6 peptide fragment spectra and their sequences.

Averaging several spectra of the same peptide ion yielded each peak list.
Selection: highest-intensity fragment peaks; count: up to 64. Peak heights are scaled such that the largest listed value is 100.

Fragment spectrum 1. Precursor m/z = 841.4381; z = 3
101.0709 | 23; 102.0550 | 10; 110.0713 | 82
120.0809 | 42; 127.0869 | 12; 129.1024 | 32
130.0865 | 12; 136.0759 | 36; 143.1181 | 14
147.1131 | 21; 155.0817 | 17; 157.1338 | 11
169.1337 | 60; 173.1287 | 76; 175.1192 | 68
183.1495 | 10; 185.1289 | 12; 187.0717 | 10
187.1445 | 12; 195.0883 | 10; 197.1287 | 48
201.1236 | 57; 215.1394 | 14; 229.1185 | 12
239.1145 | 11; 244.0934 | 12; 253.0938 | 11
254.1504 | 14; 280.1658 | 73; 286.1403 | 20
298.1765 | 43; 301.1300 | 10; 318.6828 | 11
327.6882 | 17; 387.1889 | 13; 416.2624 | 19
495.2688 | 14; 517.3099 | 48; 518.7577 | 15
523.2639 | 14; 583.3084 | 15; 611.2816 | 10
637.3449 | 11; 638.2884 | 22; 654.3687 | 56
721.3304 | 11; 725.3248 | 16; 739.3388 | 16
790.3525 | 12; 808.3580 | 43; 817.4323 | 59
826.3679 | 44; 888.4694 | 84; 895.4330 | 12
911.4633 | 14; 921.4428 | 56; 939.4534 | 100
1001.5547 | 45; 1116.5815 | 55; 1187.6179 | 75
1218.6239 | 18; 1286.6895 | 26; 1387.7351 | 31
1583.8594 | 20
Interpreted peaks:
- 175.1192: y_1+ +R
- 416.2624: y_4+ +AAV
- 517.3099: y_5+ +T
- 654.3687: y_6+ +H
- 327.6882: y_6++
- 817.4323: y_7+ +Y
- 888.4694: y_8+ +A
- 1001.5547: y_9+ +I
- 1116.5815: y_10+ +D
- 1187.6179: y_11+ +A
- 1286.6895: y_12+ +V
- 1387.7351: y_13+ +T
- 1583.8594: y_15+ +PV
- 201.1236: b_2+ +TV
- 523.2639: b_5+ +QGH
- 638.2884: b_6+ +D
- 725.3248: b_7+ +S
- 826.3679: b_8+ +T
- 939.4534: b_9+ +L
- 518.7577: b_10++ +P
- 637.3449: y_6-NH3+
- 318.6828: y_6-H2O++
- 808.3580: b_8-H2O+
- 921.4428: b_9-H2O+
- 1218.6239: b_12-H2O+
- 173.1287: a_2+
- 495.2688: a_5+
- 911.4633: a_9+
- 157.1338: int IA-CO
- 169.1337: int PV-CO
- 185.1289: int IA
- 187.0717: int AD
- 187.1445: int TL-CO
- 195.0883: int GH
- 197.1287: int PV
- 215.1394: int TL
- 229.1185: int DI
- 239.1145: int HT
- 253.0938: int HD
- 280.1658: int PVT-H2O
- 286.1403: int VAD
- 298.1765: int PVT
- 301.1300: int YH
- 387.1889: int TVAD
- 583.3084: int PVTVAD
- 101.0709: imm Q
- 110.0713: imm H
- 136.0759: imm Y
Top hit: TVQGHDSTLPVTVADIAYHTAAVR [confident, 99%]
Modifications: none
Protein: 3-methyl-2-oxobutanoate hydroxymethyltransferase (panB, P31057)
Order not shown by the fragments: T1-V2, Q3-H5, A21-V23

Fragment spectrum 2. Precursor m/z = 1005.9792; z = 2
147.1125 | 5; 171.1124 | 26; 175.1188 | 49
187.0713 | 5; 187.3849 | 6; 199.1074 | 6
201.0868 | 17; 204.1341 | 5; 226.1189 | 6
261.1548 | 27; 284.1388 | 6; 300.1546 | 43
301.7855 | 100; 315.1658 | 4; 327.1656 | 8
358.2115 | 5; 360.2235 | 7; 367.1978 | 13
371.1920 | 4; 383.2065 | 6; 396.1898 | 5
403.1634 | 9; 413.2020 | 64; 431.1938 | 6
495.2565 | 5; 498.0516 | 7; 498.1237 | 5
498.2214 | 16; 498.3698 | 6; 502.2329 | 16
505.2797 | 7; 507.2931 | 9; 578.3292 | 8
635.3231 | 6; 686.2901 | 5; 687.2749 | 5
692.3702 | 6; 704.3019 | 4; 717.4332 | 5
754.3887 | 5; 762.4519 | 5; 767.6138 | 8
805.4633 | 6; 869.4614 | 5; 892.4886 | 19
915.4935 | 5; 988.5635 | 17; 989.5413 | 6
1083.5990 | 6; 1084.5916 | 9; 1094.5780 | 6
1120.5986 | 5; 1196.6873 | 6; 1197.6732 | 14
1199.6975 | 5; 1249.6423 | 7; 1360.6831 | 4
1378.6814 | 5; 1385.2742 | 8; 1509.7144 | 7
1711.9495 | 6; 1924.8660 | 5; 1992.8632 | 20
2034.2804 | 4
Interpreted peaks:
- 147.1125: y_1+ +K
- 261.1548: y_2+ +N
- 360.2235: y_3+ +V
- 507.2931: y_4+ +F
- 578.3292: y_5+ +A
- 692.3702: y_6+ +N
- 805.4633: y_7+ +L
- 892.4886: y_8+ +S
- 1120.5986: y_10+ +DL
- 1249.6423: y_11+ +E
- 1378.6814: y_12+ +E
- 1509.7144: y_13+ +M
- 171.1124: b_2+ +VA
- 300.1546: b_3+ +E
- 431.1938: b_4+ +M
- 502.2329: b_5+ +A
- 1360.6831: y_12-H2O+
- 315.1658: int SLN
- 403.1634: int AEMA
Top hit: VAEMAMEEDLSLNAFVNK [confident, 99%]
Modifications: none
Order not shown by the fragments: V1-A2, D9-L10

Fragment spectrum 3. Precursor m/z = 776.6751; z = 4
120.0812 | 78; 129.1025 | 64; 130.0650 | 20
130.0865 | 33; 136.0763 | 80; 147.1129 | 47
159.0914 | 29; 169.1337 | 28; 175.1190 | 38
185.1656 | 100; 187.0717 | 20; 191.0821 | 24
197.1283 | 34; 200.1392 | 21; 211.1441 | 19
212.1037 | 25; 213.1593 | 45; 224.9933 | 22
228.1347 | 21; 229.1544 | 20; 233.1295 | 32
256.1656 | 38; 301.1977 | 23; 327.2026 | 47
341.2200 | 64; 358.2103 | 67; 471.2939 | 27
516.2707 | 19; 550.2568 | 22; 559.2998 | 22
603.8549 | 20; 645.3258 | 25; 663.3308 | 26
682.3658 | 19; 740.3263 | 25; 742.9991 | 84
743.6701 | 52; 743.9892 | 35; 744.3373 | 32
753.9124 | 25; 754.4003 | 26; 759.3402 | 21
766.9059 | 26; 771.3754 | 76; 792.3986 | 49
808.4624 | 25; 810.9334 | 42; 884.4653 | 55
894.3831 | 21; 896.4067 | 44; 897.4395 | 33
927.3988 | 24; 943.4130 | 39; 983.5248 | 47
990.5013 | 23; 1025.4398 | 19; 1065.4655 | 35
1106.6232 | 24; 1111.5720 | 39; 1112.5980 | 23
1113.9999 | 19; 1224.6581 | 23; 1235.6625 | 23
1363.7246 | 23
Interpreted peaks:
- 147.1129: y_1+ +K
- 358.2103: y_3+ +PN
- 471.2939: y_4+ +L
- 808.4624: y_7+ +SLH
- 1106.6232: y_10+ +NAL
- 1235.6625: y_11+ +E
- 1363.7246: y_13+ +GA
- 682.3658: y_13++
- 810.9334: y_16++ +GSL
- 213.1593: b_2+ +VI
- 341.2200: b_3+ +Q
- 129.1025: y_1-H2O+
- 130.0865: y_1-NH3+
- 1111.5720: y_22-NH3++
- 990.5013: b_20-H2O++
- 185.1656: a_2+
- 120.0812: imm F
Top hit: VIQLGEKPGSVFN[+0.9840]IGSLGAENALSLHLPNK [fairly confident, 90%]
Modifications: deamidation on N13
Order not shown by the fragments: V1-I2, L4-I14, G15-L17, G18-A19, N21-L23, S24-H26, P28-N29

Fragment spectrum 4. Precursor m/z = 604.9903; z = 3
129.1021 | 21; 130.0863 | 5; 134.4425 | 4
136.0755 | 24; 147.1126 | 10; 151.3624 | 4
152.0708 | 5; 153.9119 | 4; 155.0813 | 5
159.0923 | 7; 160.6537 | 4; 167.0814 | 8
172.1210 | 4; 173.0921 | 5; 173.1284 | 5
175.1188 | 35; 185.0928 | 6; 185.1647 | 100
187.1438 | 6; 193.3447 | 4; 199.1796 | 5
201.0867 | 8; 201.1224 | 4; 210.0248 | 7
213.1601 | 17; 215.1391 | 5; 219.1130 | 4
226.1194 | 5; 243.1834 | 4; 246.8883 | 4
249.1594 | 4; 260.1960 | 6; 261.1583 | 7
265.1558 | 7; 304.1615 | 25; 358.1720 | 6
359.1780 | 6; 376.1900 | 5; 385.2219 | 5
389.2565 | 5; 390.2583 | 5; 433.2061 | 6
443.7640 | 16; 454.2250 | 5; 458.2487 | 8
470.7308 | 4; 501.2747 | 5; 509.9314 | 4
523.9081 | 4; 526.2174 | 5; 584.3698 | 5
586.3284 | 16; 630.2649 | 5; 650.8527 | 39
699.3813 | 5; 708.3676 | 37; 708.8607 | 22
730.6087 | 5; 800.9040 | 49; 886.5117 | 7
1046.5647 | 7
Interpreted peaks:
- 175.1188: y_1+ +R
- 886.5117: y_8+
- 443.7640: y_8++
- 501.2747: y_9++ +D
- 586.3284: y_11++ +AV
- 650.8527: y_12++ +E
- 708.3676: y_13++ +N[+0.9840]
- 800.9040: y_15++ +GQ
- 213.1601: b_2+ +VI
- 699.3813: y_6-NH3+
- 185.1647: a_2+
- 173.0921: int EA-CO
- 201.0867: int EA
- 708.8607: y_13++ isotope
Top hit: VIGQN[+0.9840]EAVDAVSNAIRR [fairly confident, 90%]
Modifications: deamidation on N5
Protein: Chaperone protein ClpB (clpB, P63284)
Order not shown by the fragments: V1-I2, G3-Q4, A7-V8, A10-R16

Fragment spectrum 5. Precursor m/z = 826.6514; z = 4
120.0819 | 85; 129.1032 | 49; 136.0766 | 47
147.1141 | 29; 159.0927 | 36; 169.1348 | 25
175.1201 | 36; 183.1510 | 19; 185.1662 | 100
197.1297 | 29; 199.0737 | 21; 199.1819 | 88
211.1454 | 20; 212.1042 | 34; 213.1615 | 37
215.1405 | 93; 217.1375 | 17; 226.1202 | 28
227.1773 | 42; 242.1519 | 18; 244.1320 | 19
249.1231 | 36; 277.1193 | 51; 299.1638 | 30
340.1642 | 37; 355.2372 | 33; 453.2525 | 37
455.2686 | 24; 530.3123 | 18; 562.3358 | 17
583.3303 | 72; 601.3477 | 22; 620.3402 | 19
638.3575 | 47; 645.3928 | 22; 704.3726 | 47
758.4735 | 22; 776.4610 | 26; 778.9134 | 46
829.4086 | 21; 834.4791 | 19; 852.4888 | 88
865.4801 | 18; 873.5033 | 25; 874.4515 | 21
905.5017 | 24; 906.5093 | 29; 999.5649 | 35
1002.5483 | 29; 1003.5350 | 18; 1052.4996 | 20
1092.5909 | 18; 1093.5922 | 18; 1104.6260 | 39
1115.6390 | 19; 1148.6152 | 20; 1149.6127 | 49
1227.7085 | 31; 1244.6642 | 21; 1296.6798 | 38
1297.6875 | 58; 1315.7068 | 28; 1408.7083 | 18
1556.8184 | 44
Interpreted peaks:
- 175.1201: y_1+ +R
- 645.3928: y_5+
- 758.4735: y_6+ +I
- 873.5033: y_7+ +D
- 1002.5483: y_8+ +E
- 1115.6390: y_9+ +L
- 1244.6642: y_10+ +E
- 1315.7068: y_11+ +A
- 865.4801: y_15++
- 213.1615: b_2+ +VI
- 1297.6875: y_11-H2O+
- 185.1662: a_2+
- 136.0766: imm Y
- 159.0927: imm W
- 1003.5350: y_8+ isotope
Top hit: VIMEGHQGDEYDEALSTLAELEDIGWKVR [fairly confident, 90%]
Modifications: none
Protein: Magnesium transport protein CorA (corA, P0ABI4)
Order not shown by the fragments: V1-I2, M3-A14, L15-L18, G25-V28

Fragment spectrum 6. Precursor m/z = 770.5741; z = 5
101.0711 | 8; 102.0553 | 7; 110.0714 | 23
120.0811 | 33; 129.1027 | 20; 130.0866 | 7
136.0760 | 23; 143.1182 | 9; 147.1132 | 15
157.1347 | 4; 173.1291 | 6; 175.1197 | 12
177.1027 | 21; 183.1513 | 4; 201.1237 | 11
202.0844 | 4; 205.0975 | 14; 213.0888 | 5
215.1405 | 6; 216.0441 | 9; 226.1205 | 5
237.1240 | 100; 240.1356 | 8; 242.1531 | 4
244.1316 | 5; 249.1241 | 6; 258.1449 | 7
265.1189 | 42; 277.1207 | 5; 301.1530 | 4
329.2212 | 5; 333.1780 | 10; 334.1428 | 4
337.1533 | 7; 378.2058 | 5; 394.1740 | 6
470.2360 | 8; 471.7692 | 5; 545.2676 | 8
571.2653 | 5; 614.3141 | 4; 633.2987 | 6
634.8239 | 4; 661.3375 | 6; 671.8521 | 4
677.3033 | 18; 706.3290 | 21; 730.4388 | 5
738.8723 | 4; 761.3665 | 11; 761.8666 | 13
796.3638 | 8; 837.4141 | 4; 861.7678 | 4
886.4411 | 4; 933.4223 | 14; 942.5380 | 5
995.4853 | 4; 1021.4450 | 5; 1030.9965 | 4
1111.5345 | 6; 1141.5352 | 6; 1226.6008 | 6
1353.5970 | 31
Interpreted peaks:
- 147.1132: y_1+ +K
- 333.1780: y_3+ +GE
- 470.2360: y_4+ +H
- 633.2987: y_5+ +Y
- 796.3638: y_6+ +Y
- 933.4223: y_7+ +H
- 1141.5352: y_9+ +AH
- 571.2653: y_9++
- 1353.5970: y_11+ +PD
- 677.3033: y_11++
- 1030.9965: y_18++
- 837.4141: y_23+++
- 265.1189: b_2+ +TY
- 378.2058: b_3+ +L
- 129.1027: y_1-H2O+
- 130.0866: y_1-NH3+
- 258.1449: y_2-H2O+
- 237.1240: a_2+
- 173.1291: int LS-CO
- 177.1027: int GF-CO
- 201.1237: int LS
- 202.0844: int SGG
- 205.0975: int GF
- 213.0888: int PD
- 215.1405: int LT
- 226.1205: int SGV-H2O
- 242.1531: int GLA
- 244.1316: int SGV
- 249.1241: int FE-CO
- 277.1207: int FE
- 301.1530: int SGVG
- 334.1428: int GFE
- 102.0553: imm E
- 110.0714: imm H
- 120.0811: imm F
- 136.0760: imm Y
Top hit: TYLSGVGFESGGLAAAHAVHN[+0.9840]GLTAIPDAHHYYHGEK [fairly confident, 90%]
Modifications: deamidation on N21
Protein: Glycerol dehydrogenase (gldA, P0A9S5)
Order not shown by the fragments: T1-Y2, S4-A14, A15-V19, H20-I26, P27-D28, A29-H30, G35-E36

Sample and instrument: The sample was prepared from Escherichia coli. Fragmentation mode: HCD.